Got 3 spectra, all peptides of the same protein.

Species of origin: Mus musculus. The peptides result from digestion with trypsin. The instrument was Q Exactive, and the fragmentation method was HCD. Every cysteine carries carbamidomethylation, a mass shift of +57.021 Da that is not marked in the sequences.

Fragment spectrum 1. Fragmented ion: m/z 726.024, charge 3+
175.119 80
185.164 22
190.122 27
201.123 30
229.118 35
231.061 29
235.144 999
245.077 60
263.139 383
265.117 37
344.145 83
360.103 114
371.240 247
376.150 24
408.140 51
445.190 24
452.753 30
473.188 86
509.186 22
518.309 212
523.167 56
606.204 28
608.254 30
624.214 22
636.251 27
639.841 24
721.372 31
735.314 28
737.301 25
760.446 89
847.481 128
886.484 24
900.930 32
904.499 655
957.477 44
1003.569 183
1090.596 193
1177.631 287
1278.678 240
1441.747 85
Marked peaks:
175.119	y(1)+
371.240	y(3)+
518.309	y(4)+
760.446	y(5)+
847.481	y(6)+
904.499	y(7)+
452.753	y(7)++
1003.569	y(8)+
1090.596	y(9)+
1177.631	y(10)+
1278.678	y(11)+
639.841	y(11)++
1441.747	y(12)+
721.372	y(12)++
900.930	y(15)++
263.139	b(2)+
735.314	b(6)+
886.484	y(7)-H2O+
235.144	a(2)+
201.123	LD-CO internal
229.118	LD internal
231.061	DD internal
245.077	DE internal
265.117	YT internal
344.145	LDD internal
360.103	DDE internal
408.140	DEY internal
473.188	LDDE internal
509.186	DEYT internal
523.167	DDEY internal
Assignment: YVLDDEYTSSVGSK[+114.0429]FPVR (prob. 0.99)

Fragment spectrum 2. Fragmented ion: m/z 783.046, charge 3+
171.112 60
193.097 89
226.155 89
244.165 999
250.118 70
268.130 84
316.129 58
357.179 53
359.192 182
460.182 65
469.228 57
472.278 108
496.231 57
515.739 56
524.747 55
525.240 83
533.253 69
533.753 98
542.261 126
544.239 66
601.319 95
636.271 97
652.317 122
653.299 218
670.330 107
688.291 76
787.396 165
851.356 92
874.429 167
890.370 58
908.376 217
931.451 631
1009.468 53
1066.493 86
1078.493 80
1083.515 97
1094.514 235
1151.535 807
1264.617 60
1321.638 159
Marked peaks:
244.165	y(2)+
359.192	y(3)+
472.278	y(4)+
601.319	y(5)+
787.396	y(6)+
874.429	y(7)+
931.451	y(8)+
1094.514	y(9)+
1151.535	y(10)+
1264.617	y(11)+
1321.638	y(12)+
670.330	b(5)+
1083.515	b(10)+
542.261	b(10)++
226.155	y(2)-H2O+
652.317	b(5)-H2O+
653.299	b(5)-NH3+
469.228	b(8)-H2O++
1009.468	b(9)-NH3+
1066.493	b(10)-NH3+
533.253	b(10)-H2O++
533.753	b(10)-NH3++
171.112	GL internal
316.129	WE internal
357.179	APST internal
460.182	GSWE internal
544.239	WEID internal
Assignment: QNK[+114.0429]NAPSTAGLGYGSWEIDPK (prob. 0.99)

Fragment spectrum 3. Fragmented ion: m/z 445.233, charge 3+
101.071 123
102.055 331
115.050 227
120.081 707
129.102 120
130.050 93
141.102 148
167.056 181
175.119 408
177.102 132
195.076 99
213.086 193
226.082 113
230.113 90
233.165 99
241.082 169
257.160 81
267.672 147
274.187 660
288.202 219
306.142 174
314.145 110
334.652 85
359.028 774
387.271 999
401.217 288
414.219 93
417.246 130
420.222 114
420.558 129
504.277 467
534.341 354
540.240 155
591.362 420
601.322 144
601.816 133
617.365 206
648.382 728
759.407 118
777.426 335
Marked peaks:
175.119	y(1)+
274.187	y(2)+
387.271	y(3)+
534.341	y(4)+
267.672	y(4)++
591.362	y(5)+
648.382	y(6)+
777.426	y(7)+
257.160	y(2)-NH3+
759.407	y(7)-H2O+
241.082	b(2)-NH3+
540.240	b(4)-NH3+
334.652	b(5)-H2O++
101.071	a(1)+
230.113	a(2)+
115.050	GG internal
102.055	imm. E
120.081	imm. F
Assignment: QEGK[+114.0429]EGGFIVR (prob. 0.99)

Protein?
Tyrosine-protein kinase BTK (Btk, P35991).

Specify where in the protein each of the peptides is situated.
QEGKEGGFIVR (297-307), QNKNAPSTAGLGYGSWEIDPK (380-400), YVLDDEYTSSVGSKFPVR (545-562).

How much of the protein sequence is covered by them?
The covered part amounts to 50 of 659 residues (8%).